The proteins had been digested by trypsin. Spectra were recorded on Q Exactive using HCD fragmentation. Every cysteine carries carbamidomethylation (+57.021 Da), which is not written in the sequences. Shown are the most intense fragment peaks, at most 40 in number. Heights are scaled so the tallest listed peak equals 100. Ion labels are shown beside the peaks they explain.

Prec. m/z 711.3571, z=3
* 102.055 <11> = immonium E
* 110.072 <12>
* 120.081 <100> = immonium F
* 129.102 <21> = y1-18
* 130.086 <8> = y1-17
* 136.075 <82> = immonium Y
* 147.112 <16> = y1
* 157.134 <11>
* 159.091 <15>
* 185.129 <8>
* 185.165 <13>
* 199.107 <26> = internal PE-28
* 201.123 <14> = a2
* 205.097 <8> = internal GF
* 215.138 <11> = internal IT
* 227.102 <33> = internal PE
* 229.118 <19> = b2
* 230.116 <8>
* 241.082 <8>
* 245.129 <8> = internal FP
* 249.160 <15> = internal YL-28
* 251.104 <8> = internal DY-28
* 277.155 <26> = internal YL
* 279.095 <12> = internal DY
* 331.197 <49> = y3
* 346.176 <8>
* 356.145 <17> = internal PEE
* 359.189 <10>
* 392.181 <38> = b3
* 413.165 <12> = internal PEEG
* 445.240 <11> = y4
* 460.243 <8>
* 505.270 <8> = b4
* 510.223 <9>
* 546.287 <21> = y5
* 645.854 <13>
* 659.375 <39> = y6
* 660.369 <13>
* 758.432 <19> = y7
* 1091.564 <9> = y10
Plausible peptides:
  IDYLYFPEEGFVITNPSK	99%
Mods: none; Precursor mass error: -0.9 ppm; Share of listed intensity explained: 82%; Cleavages seen: 10 of 17; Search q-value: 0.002